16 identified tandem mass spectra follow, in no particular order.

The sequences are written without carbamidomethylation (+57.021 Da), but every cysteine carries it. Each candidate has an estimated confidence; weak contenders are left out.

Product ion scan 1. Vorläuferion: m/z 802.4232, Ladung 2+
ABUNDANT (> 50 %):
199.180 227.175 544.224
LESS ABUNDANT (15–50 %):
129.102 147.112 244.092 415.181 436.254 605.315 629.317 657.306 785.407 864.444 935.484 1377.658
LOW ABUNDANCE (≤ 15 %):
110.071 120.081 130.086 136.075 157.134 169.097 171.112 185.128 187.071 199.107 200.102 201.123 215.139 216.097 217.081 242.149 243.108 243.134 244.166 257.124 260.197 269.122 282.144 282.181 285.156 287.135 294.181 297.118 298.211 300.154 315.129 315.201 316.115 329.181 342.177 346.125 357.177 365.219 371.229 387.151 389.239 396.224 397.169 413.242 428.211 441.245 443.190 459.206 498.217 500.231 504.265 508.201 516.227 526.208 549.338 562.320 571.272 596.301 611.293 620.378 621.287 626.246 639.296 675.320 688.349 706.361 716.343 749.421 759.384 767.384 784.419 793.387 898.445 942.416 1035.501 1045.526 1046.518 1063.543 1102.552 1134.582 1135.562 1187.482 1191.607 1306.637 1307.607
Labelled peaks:
147.112: y1+ +K
294.181: y2+ +F
365.219: y3+ +A
436.254: y4+ +A
549.338: y5+ +L
620.378: y6+ +A
749.421: y7+ +E
864.444: y8+ +D
935.484: y9+ +A
1063.543: y10+ +Q
1134.582: y11+ +A
1191.607: y12+ +G
596.301: y12++
1306.637: y13+ +D
1377.658: y14+ +A
227.175: b2+ +LI
298.211: b3+ +A
413.242: b4+ +D
129.102: y1-H2O+
130.086: y1-NH3+
1045.526: y10-H2O+
1046.518: y10-NH3+
199.180: a2+
244.092: internal ADG
257.124: internal GAQ
300.154: internal IAD
315.129: internal QAD
316.115: internal ADE
357.177: internal IADG
387.151: internal ADEA
120.081: imm F
Putative IDs:
#1 LIADGAQADEALAAFK 99%

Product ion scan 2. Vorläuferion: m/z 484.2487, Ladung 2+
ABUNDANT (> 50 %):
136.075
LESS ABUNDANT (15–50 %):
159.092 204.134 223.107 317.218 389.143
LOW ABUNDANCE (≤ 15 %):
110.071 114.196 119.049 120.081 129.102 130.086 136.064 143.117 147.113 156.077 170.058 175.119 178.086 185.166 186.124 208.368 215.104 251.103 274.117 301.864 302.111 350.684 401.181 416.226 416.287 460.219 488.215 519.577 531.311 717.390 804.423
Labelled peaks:
147.113: y1+ +K
204.134: y2+ +G
317.218: y3+ +L
416.287: y4+ +V
531.311: y5+ +D
717.390: y6+ +W
804.423: y7+ +S
251.103: b2+ +YS
129.102: y1-H2O+
130.086: y1-NH3+
186.124: y2-H2O+
350.684: y6-NH3++
223.107: a2+
215.104: internal DV
274.117: internal SW
302.111: internal WD
389.143: internal SWD
401.181: internal WDV
488.215: internal SWDV
136.075: imm Y
159.092: imm W
Putative IDs:
#1 YSWDVLGK 99%

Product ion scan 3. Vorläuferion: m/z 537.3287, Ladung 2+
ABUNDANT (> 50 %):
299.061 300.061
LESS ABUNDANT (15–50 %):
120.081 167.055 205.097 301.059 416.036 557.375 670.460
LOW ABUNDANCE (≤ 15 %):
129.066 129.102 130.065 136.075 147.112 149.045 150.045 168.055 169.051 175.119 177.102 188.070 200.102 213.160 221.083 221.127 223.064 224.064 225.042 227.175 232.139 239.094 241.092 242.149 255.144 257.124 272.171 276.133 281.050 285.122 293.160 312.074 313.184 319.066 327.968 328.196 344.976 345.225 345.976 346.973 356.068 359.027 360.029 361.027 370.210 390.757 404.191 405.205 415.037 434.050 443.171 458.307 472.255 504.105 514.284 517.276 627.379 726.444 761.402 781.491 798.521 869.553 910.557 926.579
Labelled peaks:
175.119: y1+ +R
232.139: y2+ +G
345.225: y3+ +L
458.307: y4+ +L
557.375: y5+ +V
670.460: y6+ +L
798.521: y7+ +Q
869.553: y8+ +A
926.579: y9+ +G
205.097: b2+ +FG
276.133: b3+ +A
404.191: b4+ +Q
517.276: b5+ +L
328.196: y3-NH3+
781.491: y7-NH3+
177.102: a2+
257.124: internal GAQ
313.184: internal AQL
370.210: internal GAQL
120.081: imm F
Putative IDs:
#1 FGAQLVLLGR 99%

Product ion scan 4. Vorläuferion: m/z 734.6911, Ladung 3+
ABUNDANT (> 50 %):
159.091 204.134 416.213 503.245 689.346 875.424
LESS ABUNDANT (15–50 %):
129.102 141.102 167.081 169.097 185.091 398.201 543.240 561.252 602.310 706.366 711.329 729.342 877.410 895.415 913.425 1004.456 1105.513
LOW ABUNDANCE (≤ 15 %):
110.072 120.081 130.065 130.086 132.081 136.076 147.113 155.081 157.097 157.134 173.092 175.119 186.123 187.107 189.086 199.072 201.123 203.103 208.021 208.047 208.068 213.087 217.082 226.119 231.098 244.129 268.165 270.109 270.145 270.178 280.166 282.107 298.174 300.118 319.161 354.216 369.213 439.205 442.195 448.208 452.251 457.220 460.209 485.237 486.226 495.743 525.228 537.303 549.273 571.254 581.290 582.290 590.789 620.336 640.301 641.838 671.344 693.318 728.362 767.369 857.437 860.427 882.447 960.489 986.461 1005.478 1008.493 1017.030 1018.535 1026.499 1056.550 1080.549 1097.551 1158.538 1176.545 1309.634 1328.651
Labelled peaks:
147.113: y1+ +K
204.134: y2+ +G
319.161: y3+ +D
416.213: y4+ +P
503.245: y5+ +S
602.310: y6+ +V
689.346: y7+ +S
875.424: y8+ +W
1004.456: y9+ +E
1105.513: y10+ +T
1176.545: y11+ +A
217.082: b2+ +ES
460.209: b4+ +DK
561.252: b5+ +T
729.342: b7+ +PA
913.425: b9+ +PS
457.220: b9++
1026.499: b10+ +L
1097.551: b11+ +A
549.273: b11++
129.102: y1-H2O+
130.086: y1-NH3+
186.123: y2-H2O+
187.107: y2-NH3+
398.201: y4-H2O+
485.237: y5-H2O+
486.226: y5-NH3+
671.344: y7-H2O+
986.461: y9-H2O+
1158.538: y11-H2O+
728.362: y14-H2O++
199.072: b2-H2O+
442.195: b4-H2O+
543.240: b5-H2O+
640.301: b6-H2O+
711.329: b7-H2O+
895.415: b9-H2O+
448.208: b9-H2O++
1008.493: b10-H2O+
590.789: b12-H2O++
1309.634: b13-H2O+
189.086: a2+
141.102: internal PA-CO
155.081: internal AT-H2O
157.097: internal PS-CO
167.081: internal PS-H2O
169.097: internal PA
173.092: internal AT
185.091: internal PS
201.123: internal SL
203.103: internal TE-CO
213.087: internal PD
231.098: internal TE
244.129: internal DK
270.109: internal PDG
270.145: internal TPA
280.166: internal PSL-H2O
282.107: internal SPD-H2O
298.174: internal PSL
300.118: internal SPD
369.213: internal APSL
537.303: internal PAPSLA
159.091: imm W
Putative IDs:
#1 ESDKTPAPSLATEWSVSPDGK 99%

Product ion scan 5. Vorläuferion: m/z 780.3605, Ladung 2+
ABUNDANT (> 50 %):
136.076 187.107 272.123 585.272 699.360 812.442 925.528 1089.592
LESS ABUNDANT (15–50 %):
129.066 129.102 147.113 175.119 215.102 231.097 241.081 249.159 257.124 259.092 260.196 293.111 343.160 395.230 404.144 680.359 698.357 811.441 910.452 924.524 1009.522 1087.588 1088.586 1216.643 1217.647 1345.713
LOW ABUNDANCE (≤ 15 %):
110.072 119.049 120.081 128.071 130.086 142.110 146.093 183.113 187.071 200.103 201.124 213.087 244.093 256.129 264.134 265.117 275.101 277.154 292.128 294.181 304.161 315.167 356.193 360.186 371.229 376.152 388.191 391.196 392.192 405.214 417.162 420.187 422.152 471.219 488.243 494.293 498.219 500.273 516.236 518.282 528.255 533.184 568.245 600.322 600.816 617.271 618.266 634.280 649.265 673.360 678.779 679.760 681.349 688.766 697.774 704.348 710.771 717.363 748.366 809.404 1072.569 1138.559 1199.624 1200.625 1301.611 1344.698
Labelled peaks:
147.113: y1+ +K
294.181: y2+ +F
395.230: y3+ +T
494.293: y4+ +V
680.359: y6+ +GE
809.404: y7+ +E
910.452: y8+ +T
1009.522: y9+ +V
1138.559: y10+ +E
1301.611: y11+ +Y
259.092: b2+ +EE
422.152: b3+ +Y
129.102: y1-H2O+
130.086: y1-NH3+
277.154: y2-NH3+
241.081: b2-H2O+
404.144: b3-H2O+
533.184: b4-H2O+
231.097: a2+
417.162: internal TEGE
120.081: imm F
136.076: imm Y
Putative IDs:
#1 EEYEVTEGEVTFK 99%

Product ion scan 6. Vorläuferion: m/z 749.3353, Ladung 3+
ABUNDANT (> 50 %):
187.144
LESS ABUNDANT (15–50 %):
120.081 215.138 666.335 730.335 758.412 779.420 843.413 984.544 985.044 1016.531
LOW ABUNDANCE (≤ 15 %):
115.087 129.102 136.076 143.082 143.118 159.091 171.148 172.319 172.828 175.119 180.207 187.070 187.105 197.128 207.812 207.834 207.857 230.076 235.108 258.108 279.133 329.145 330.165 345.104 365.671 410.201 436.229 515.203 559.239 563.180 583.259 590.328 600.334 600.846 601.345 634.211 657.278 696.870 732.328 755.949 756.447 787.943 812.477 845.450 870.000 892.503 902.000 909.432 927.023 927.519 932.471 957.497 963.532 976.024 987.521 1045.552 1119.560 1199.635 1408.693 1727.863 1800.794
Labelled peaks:
175.119: y1+ +R
436.229: y3+ +NF
583.259: y4+ +M(ox)
730.335: y5+ +F
365.671: y5++
843.413: y6+ +I
143.082: b2+ +AA
329.145: b4+ +GE
515.203: b6+ +AD
657.278: b8+ +AA
666.335: y5-CH4SO+
779.420: y6-CH4SO+
892.503: y7-CH4SO+
115.087: a2+
120.081: imm F
Putative IDs:
#1 AAGEADAAM(ox)QDGDALIFM(ox)NFR 90%

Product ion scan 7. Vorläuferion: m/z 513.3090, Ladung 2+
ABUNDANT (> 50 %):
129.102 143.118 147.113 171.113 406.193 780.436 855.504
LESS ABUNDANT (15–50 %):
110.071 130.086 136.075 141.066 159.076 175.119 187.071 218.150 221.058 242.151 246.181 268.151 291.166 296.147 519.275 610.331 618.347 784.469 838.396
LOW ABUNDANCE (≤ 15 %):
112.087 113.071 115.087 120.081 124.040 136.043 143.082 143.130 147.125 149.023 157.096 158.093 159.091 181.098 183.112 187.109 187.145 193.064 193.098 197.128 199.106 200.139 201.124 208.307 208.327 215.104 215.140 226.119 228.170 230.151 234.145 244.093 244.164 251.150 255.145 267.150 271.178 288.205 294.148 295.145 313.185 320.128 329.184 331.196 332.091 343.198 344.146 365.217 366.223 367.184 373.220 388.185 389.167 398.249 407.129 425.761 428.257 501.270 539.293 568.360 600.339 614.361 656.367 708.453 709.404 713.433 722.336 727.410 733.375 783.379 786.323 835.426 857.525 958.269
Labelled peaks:
147.113: y1+ +K
246.181: y2+ +V
614.361: y5+ +RPD
713.433: y6+ +V
784.469: y7+ +A
855.504: y8+ +A
428.257: y8++
171.113: b2+ +AV
242.151: b3+ +A
313.185: b4+ +A
568.360: b6+ +VR
780.436: b8+ +PD
129.102: y1-H2O+
130.086: y1-NH3+
228.170: y2-H2O+
343.198: y3-H2O+
143.118: a2+
398.249: internal AAVR
112.087: imm R-NH3
Putative IDs:
#1 AVAAVRPDVK 99%

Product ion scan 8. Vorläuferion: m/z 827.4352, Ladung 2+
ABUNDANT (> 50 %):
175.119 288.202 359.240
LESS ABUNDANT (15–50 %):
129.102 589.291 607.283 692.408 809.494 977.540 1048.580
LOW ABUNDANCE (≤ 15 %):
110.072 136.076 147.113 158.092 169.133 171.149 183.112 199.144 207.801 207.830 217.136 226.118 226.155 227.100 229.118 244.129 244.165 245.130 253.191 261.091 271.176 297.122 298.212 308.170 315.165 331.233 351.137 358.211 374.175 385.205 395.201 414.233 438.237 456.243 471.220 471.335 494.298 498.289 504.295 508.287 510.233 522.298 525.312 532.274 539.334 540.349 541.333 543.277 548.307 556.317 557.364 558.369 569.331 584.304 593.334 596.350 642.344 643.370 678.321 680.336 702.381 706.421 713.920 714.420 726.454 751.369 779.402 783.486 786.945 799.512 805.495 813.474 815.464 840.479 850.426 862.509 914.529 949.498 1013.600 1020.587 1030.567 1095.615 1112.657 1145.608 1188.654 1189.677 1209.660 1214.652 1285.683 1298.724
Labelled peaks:
147.113: y1+ +K
244.165: y2+ +P
643.370: y6+
813.474: y8+ +GI
1095.615: y11+ +PNA
548.307: y11++
1209.660: y12+ +N
245.130: b2+ +LM
374.175: b3+ +E
129.102: y1-H2O+
226.155: y2-H2O+
385.205: y4-NH3+
217.136: a2+
Putative IDs:
#1 LMEANPNAGIIQSAPK 90%

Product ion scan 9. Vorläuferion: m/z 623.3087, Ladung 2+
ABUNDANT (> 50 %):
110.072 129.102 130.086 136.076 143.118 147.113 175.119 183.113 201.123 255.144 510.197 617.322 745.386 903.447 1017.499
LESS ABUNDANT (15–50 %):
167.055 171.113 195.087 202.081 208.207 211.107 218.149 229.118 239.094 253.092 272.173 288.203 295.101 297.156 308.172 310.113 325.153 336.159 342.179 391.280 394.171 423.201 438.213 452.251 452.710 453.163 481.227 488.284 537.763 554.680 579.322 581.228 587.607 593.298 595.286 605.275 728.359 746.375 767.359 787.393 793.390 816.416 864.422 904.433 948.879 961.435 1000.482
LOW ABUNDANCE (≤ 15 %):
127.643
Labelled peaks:
175.119: y1+ +R
288.203: y2+ +L
488.284: y4+ +AE
617.322: y5+ +E
745.386: y6+ +Q
816.416: y7+ +A
903.447: y8+ +S
1017.499: y9+ +N
229.118: b2+ +EV
728.359: y6-NH3+
1000.482: y9-NH3+
211.107: b2-H2O+
325.153: b3-H2O+
201.123: a2+
Putative IDs:
#1 EVNSAQEAELR 99%

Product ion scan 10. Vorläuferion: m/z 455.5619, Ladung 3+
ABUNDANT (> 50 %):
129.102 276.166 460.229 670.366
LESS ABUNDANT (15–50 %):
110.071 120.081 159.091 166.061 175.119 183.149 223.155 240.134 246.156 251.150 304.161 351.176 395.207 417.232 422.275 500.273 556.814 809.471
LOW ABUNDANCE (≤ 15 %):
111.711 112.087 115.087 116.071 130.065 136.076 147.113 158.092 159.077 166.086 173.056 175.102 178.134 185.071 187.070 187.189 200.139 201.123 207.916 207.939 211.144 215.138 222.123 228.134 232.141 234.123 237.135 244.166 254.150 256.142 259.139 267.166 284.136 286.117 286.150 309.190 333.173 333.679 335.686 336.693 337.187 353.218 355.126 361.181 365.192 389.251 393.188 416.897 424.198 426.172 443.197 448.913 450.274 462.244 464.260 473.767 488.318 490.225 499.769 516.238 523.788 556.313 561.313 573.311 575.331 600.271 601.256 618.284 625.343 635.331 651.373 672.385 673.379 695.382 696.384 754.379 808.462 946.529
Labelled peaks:
175.119: y1+ +R
246.156: y2+ +A
361.181: y3+ +D
490.225: y4+ +E
618.284: y5+ +Q
237.135: b2+ +VH
351.176: b3+ +N
464.260: b4+ +L
561.313: b5+ +P
158.092: y1-NH3+
600.271: y5-H2O+
601.256: y5-NH3+
365.192: b6-H2O++
110.071: imm H
112.087: imm R-NH3
159.091: imm W
Putative IDs:
#1 VHNLPWQEDAR 99%

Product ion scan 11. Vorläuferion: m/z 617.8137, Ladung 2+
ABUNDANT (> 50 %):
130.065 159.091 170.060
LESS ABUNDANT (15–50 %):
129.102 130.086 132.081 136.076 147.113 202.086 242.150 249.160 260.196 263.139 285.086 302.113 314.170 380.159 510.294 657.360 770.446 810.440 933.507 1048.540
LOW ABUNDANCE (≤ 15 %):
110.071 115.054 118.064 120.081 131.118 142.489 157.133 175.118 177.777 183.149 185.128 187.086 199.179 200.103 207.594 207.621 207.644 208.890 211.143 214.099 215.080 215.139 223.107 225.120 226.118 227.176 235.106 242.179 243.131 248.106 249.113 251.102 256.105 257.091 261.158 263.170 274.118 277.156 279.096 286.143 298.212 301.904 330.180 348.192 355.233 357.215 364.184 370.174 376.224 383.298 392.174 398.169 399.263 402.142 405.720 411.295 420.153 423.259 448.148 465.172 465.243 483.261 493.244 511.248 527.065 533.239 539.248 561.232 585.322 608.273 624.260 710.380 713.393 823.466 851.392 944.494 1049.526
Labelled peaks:
147.113: y1+ +K
260.196: y2+ +I
423.259: y3+ +Y
510.294: y4+ +S
657.360: y5+ +F
770.446: y6+ +I
933.507: y7+ +Y
1048.540: y8+ +D
302.113: b2+ +WD
465.172: b3+ +Y
129.102: y1-H2O+
130.086: y1-NH3+
274.118: a2+
330.180: internal IFS-H2O
348.192: internal IFS
364.184: internal SYI
380.159: internal FSY-H2O
398.169: internal FSY
539.248: internal DYIF
120.081: imm F
136.076: imm Y
159.091: imm W
Putative IDs:
#1 WDYIFSYIK 99%

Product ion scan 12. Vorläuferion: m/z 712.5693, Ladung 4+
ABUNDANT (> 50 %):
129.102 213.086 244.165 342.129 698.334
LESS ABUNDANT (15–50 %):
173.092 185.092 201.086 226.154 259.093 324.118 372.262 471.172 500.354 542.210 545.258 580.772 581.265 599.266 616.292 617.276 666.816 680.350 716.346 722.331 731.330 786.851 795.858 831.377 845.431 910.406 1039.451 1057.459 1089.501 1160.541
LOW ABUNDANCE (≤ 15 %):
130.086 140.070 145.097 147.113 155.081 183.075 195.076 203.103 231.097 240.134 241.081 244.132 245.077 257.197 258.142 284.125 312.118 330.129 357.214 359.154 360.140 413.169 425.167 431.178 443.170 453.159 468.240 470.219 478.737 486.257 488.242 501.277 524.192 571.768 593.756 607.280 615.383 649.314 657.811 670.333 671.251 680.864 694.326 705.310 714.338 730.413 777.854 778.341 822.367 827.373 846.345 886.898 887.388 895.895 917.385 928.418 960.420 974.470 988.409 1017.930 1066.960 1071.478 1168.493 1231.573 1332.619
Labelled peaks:
147.113: y1+ +K
244.165: y2+ +P
372.262: y3+ +K
500.354: y4+ +K
615.383: y5+ +D
730.413: y6+ +D
845.431: y7+ +D
974.470: y8+ +E
1089.501: y9+ +D
545.258: y9++
1160.541: y10+ +A
580.772: y10++
1231.573: y11+ +A
616.292: y11++
1332.619: y12+ +T
666.816: y12++
731.330: y13++ +E
795.858: y14++ +E
831.377: y15++ +A
895.895: y16++ +E
960.420: y17++ +E
1017.930: y18++ +D
231.097: b2+ +ET
360.140: b3+ +E
488.242: b4+ +K
617.276: b5+ +E
716.346: b6+ +V
928.418: b8+ +PD
1057.459: b9+ +E
593.756: b10++ +E
129.102: y1-H2O+
130.086: y1-NH3+
226.154: y2-H2O+
478.737: y8-H2O++
1071.478: y9-H2O+
571.768: y10-H2O++
607.280: y11-H2O++
657.811: y12-H2O++
722.331: y13-H2O++
786.851: y14-H2O++
822.367: y15-H2O++
886.898: y16-H2O++
887.388: y16-NH3++
213.086: b2-H2O+
342.129: b3-H2O+
470.219: b4-H2O+
599.266: b5-H2O+
698.334: b6-H2O+
910.406: b8-H2O+
1039.451: b9-H2O+
1168.493: b10-H2O+
203.103: a2+
145.097: internal TA-CO
155.081: internal TA-H2O
173.092: internal TA
183.075: internal EA-H2O
201.086: internal EA
240.134: internal EK-H2O
241.081: internal EE-H2O
245.077: internal DE
257.197: internal KK
258.142: internal EK
259.093: internal EE
312.118: internal EEA-H2O
330.129: internal EEA
357.214: internal KEV
359.154: internal DDK
431.178: internal AEET
471.172: internal PDEE
486.257: internal EKEV
542.210: internal PDEEA
671.251: internal PDEEAE
Putative IDs:
#1 ETEKEVPDEEAEETAADEDDDKKPK 99%

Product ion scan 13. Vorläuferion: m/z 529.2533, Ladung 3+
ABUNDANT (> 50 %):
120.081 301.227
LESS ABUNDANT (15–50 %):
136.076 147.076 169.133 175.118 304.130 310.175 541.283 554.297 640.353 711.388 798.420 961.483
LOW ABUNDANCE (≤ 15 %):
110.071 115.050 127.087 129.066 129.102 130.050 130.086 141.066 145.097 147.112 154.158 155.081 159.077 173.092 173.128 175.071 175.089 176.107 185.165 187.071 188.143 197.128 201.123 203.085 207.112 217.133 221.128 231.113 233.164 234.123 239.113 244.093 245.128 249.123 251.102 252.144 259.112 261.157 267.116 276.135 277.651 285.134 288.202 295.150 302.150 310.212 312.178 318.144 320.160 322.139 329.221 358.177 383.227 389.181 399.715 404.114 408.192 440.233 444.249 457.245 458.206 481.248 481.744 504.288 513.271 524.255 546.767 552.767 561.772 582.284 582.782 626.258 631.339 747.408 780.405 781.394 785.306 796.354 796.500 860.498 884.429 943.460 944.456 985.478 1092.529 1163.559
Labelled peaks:
175.118: y1+ +R
312.178: y2+ +H
440.233: y3+ +Q
541.283: y4+ +T
640.353: y5+ +V
711.388: y6+ +A
798.420: y7+ +S
399.715: y7++
961.483: y8+ +Y
481.248: y8++
1092.529: y9+ +M
546.767: y9++
1163.559: y10+ +A
582.284: y10++
175.071: b2+ +SS
322.139: b3+ +F
295.150: y2-NH3+
524.255: y4-NH3+
780.405: y7-H2O+
781.394: y7-NH3+
944.456: y8-NH3+
304.130: b3-H2O+
147.076: a2+
141.066: internal SA-H2O
145.097: internal TA-CO
155.081: internal TA-H2O
159.077: internal SA
173.092: internal TA
173.128: internal VT-CO
175.089: internal AM-CO
201.123: internal VT
203.085: internal AM
221.128: internal FT-CO
231.113: internal FT-H2O
249.123: internal FT
251.102: internal YS
302.150: internal FTA-H2O
320.160: internal FTA
110.071: imm H
120.081: imm F
136.076: imm Y
582.782: y10++ M+1
Putative IDs:
#1 SSFTAMYSAVTQHR 99%

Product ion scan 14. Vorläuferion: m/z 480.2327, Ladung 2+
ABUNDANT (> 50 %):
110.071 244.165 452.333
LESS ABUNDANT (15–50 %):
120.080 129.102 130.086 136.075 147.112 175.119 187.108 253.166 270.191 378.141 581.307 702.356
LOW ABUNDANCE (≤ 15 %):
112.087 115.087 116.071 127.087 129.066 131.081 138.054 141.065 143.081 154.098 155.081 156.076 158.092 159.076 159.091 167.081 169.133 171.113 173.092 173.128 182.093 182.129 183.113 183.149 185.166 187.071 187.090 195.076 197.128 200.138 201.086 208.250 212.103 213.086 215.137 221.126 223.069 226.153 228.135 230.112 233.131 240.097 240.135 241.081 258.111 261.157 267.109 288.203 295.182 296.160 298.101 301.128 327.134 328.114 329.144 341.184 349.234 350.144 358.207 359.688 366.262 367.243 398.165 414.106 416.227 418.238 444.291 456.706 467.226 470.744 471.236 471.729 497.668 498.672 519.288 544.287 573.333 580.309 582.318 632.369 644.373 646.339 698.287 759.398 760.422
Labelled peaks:
147.112: y1+ +K
244.165: y2+ +P
358.207: y3+ +N
544.287: y4+ +W
702.356: y6+ +SA
258.111: b2+ +QE
129.102: y1-H2O+
130.086: y1-NH3+
226.153: y2-H2O+
341.184: y3-NH3+
240.097: b2-H2O+
241.081: b2-NH3+
328.114: b3-NH3+
398.165: b4-H2O+
698.287: b6-H2O+
230.112: a2+
159.091: imm W
Putative IDs:
#1 QESAWNPK 99%

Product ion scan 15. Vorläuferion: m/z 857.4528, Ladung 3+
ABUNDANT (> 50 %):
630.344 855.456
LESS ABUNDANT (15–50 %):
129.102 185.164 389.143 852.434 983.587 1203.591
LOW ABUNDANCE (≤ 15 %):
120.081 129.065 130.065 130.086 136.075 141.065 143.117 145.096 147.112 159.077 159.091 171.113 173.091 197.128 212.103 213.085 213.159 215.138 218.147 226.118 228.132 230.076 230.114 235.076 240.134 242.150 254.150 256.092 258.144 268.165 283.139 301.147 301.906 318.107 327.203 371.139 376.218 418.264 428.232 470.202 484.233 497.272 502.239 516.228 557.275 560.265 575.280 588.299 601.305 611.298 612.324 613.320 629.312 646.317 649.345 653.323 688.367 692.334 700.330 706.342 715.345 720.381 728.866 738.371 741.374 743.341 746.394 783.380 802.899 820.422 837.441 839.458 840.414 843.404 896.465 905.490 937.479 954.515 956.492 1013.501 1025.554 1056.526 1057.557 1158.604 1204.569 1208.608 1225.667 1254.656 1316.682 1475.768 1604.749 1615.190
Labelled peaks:
147.112: y1+ +K
418.264: y4+ +GTL
630.344: y6+ +PD
855.456: y8+ +PQ
428.232: y8++
954.515: y9+ +V
1025.554: y10+ +A
1254.656: y13+ +GTA
173.091: b2+ +AT
516.228: b5+ +LDD
629.312: b6+ +I
1056.526: b10+
1203.591: b11+ +F
1316.682: b12+ +I
129.102: y1-H2O+
130.086: y1-NH3+
258.144: y5-H2O++
613.320: y6-NH3+
741.374: y7-NH3+
268.165: b3-H2O+
611.298: b6-H2O+
837.441: b8-NH3+
728.866: b14-H2O++
145.096: a2+
212.103: internal GTA-H2O
230.114: internal GTA
242.150: internal AAV
301.147: internal GTAA
120.081: imm F
Putative IDs:
#1 ATLDDIKPDSFIGTAAVPQPDGTLK 99%

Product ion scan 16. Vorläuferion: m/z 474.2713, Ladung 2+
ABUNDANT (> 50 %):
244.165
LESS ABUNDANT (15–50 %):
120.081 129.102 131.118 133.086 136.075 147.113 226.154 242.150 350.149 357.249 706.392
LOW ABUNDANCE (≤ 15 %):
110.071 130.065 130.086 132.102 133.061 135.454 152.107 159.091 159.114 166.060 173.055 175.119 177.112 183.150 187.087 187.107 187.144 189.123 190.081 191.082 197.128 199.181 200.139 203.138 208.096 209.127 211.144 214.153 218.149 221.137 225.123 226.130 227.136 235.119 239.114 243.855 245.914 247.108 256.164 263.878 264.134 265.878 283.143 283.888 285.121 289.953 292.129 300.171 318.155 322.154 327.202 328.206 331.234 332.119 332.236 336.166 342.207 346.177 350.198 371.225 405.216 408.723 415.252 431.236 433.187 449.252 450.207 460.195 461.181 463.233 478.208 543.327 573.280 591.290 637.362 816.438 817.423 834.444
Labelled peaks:
147.113: y1+ +K
244.165: y2+ +P
357.249: y3+ +L
543.327: y4+ +W
706.392: y5+ +Y
834.444: y6+ +Q
242.150: b2+ +LQ
405.216: b3+ +Y
591.290: b4+ +W
129.102: y1-H2O+
130.086: y1-NH3+
226.154: y2-H2O+
227.136: y2-NH3+
817.423: y6-NH3+
225.123: b2-NH3+
573.280: b4-H2O+
214.153: a2+
183.150: internal LP-CO
211.144: internal LP
264.134: internal QY-CO
292.129: internal QY
300.171: internal WL
322.154: internal YW-CO
350.149: internal YW
463.233: internal YWL
478.208: internal QYW
136.075: imm Y
159.091: imm W
Putative IDs:
#1 LQYWLPK 99%

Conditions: The peptides come from proteins digested with trypsin. Note that the data were acquired on Q Exactive with HCD fragmentation.